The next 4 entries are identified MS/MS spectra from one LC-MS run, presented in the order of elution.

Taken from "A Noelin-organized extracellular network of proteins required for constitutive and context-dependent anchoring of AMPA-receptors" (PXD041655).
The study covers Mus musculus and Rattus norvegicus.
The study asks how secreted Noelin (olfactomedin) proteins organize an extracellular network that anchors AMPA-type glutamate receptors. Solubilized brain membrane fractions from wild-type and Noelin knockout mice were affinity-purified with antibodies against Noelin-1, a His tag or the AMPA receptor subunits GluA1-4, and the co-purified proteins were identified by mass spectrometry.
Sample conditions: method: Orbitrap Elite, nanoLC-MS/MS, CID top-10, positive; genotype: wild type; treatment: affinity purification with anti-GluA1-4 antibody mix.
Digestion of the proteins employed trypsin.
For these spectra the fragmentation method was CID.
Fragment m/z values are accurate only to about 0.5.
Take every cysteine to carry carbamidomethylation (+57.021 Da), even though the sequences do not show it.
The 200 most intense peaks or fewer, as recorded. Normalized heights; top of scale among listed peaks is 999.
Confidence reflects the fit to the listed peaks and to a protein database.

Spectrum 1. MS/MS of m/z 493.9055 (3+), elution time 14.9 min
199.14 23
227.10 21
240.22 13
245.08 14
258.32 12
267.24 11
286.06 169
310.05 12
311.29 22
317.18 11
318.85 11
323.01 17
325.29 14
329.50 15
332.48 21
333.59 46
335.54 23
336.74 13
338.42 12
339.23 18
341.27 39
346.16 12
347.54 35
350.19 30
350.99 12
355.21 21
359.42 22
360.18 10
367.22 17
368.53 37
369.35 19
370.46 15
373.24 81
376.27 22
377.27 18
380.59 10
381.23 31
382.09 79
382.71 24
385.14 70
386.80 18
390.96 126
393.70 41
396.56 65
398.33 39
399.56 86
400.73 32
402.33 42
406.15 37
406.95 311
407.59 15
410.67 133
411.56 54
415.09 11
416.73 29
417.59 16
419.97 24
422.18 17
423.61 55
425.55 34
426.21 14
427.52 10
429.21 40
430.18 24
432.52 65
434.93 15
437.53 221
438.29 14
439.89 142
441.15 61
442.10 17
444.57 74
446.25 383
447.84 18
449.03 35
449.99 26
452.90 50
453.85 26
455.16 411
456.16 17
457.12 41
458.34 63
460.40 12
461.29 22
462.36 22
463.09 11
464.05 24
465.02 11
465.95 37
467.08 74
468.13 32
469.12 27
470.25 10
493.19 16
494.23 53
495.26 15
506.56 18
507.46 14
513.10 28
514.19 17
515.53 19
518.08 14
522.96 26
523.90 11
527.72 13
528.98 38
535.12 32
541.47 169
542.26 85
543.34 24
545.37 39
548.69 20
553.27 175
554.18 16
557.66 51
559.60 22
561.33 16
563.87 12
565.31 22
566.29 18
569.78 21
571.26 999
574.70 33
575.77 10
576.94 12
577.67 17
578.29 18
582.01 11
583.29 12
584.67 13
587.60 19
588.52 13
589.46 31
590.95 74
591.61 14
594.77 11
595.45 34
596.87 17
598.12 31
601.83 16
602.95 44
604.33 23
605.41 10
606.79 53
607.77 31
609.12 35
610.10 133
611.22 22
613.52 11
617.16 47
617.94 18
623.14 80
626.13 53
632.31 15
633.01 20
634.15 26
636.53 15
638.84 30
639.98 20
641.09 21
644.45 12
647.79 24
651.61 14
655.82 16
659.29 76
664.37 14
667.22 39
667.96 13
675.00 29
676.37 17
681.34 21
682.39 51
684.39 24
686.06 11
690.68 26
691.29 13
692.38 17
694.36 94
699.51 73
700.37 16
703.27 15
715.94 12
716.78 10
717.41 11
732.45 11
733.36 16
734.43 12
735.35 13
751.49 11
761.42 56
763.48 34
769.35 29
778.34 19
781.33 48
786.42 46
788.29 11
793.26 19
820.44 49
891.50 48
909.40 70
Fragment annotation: 286.06 is y5++; 373.24 is y3; 390.96 is b7++; 446.25 is b8-H2O++; 455.16 is b8++; 553.27 is y5-H2O; 554.18 is y5-H2O isotope; 571.26 is y5; 694.36 is b6; 781.33 is b7; 786.42 is y7; 909.40 is b8
Peptide matches:
- VEHEQASQPTPEK (confidence 99%)

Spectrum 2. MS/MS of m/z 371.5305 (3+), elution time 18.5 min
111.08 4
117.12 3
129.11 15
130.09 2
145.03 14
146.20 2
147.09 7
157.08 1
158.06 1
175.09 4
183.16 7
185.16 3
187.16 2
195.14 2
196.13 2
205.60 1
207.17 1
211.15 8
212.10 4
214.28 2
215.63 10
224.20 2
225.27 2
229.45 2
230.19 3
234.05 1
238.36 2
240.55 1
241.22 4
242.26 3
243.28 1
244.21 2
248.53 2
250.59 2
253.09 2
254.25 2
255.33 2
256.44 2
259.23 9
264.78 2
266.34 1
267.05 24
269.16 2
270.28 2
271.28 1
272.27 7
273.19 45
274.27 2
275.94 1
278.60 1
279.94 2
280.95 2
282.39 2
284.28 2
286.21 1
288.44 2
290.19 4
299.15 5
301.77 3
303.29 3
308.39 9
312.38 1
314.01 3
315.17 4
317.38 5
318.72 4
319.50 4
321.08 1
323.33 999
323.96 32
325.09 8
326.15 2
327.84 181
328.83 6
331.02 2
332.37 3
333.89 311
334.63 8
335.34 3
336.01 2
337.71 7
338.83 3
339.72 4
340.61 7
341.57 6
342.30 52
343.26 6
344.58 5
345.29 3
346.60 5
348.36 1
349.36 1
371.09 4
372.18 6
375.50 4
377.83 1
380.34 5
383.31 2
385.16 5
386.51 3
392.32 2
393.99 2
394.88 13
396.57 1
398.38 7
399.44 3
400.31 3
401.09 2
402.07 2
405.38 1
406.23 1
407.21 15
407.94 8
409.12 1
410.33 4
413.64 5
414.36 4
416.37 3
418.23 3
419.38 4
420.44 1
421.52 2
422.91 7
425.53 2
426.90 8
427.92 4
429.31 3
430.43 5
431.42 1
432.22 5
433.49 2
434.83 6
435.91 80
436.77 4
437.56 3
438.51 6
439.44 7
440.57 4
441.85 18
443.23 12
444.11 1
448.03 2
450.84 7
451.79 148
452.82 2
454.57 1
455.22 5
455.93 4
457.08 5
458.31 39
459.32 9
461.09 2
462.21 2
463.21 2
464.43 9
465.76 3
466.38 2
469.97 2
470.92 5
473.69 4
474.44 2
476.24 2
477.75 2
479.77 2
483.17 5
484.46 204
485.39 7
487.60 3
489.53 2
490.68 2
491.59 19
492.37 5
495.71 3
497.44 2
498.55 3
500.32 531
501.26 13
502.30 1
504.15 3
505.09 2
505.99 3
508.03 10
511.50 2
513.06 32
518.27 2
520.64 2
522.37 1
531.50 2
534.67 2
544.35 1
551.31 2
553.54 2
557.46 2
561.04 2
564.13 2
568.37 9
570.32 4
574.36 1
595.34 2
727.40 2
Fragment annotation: 273.19 is y4++; 327.84 is y8-H2O+++; 342.30 is b6++; 451.79 is y7++; 500.32 is y8++
Peptide matches:
- LPNNEDRVR (confidence 99%)

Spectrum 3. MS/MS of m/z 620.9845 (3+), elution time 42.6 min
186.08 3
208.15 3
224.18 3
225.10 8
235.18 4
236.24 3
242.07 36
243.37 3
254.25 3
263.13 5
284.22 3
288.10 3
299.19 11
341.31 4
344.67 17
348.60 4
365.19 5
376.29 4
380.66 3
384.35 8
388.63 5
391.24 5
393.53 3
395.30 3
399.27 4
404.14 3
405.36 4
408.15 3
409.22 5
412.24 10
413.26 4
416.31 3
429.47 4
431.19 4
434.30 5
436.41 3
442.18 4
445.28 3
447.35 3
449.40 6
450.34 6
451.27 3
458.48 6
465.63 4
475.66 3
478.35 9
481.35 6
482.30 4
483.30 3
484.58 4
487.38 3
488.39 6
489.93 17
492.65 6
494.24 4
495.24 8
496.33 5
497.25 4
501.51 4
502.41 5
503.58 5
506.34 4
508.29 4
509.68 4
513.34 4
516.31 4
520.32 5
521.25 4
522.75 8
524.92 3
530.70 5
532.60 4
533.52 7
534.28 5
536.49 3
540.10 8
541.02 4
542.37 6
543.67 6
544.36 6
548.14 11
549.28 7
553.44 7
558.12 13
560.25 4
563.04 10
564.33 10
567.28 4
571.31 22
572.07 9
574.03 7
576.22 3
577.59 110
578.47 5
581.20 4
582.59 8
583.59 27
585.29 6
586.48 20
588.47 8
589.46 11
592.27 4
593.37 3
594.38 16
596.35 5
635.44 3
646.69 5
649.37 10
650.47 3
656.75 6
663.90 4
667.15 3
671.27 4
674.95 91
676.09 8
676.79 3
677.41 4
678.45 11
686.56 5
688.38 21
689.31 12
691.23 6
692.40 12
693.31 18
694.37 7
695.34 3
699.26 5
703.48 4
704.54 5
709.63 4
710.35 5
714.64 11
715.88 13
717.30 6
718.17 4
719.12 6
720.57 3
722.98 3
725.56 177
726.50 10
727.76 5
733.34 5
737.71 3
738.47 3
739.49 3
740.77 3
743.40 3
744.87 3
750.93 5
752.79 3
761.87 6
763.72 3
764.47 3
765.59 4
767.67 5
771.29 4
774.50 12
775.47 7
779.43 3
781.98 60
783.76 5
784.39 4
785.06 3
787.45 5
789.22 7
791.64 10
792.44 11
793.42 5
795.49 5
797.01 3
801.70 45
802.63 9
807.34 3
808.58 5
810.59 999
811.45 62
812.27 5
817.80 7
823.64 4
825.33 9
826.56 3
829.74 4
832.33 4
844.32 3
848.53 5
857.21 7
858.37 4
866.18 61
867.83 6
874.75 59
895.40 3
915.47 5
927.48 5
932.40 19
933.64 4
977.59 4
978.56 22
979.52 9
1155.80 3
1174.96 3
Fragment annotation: 242.07 is b2; 583.59 is y15+++; 674.95 is y11++; 688.38 is y5; 689.31 is y5 isotope; 725.56 is y12++; 781.98 is y13++; 810.59 is y14++; 874.75 is y15++
Peptide matches:
- IQGLTGNVQFDHYGRR (confidence 90%)

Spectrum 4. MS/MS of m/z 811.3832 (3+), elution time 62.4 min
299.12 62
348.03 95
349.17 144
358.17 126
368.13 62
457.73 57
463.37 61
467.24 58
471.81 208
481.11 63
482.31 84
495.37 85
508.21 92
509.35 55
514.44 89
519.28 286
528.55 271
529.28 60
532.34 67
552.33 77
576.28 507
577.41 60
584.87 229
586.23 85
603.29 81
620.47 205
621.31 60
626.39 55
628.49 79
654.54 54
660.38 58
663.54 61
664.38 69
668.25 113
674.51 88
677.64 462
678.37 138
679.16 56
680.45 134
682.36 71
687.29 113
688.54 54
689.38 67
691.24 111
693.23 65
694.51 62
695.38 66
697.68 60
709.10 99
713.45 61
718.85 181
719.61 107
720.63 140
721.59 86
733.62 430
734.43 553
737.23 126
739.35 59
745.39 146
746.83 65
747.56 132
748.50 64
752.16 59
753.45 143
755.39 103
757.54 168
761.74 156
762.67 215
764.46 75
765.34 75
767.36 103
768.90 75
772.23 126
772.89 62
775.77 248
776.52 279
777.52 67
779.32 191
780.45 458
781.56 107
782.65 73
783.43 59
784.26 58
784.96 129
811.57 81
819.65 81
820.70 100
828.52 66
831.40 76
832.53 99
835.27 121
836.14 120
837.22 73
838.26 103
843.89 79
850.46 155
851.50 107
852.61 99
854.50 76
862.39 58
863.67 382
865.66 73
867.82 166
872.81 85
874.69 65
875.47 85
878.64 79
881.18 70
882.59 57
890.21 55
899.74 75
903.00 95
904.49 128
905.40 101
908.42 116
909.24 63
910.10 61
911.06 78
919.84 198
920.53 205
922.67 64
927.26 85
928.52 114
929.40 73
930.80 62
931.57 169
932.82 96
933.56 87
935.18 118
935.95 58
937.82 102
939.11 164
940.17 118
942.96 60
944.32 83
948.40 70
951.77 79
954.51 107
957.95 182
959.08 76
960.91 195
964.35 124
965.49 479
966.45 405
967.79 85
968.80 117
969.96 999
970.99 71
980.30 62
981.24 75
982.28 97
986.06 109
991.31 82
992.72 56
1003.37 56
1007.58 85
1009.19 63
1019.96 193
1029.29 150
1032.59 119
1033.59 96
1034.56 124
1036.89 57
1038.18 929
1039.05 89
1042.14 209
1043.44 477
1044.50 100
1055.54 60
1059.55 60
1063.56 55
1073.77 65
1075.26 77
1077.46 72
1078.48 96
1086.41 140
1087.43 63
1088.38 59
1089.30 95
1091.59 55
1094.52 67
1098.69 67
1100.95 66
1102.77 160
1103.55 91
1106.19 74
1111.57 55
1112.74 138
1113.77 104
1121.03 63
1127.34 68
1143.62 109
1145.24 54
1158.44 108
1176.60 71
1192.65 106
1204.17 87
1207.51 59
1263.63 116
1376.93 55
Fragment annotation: 349.17 is y3; 358.17 is b3; 519.28 is y5; 576.28 is y6; 577.41 is y6 isotope; 689.38 is y7; 733.62 is b6; 776.52 is y8; 777.52 is y8 isotope; 850.46 is y17++; 863.67 is y9; 931.57 is b8; 986.06 is b19++; 1038.18 is y20++; 1094.52 is b9; 1102.77 is y21++
Peptide matches:
- DLEPDYPTYLSSSTSSIGGISSR (confidence 90%)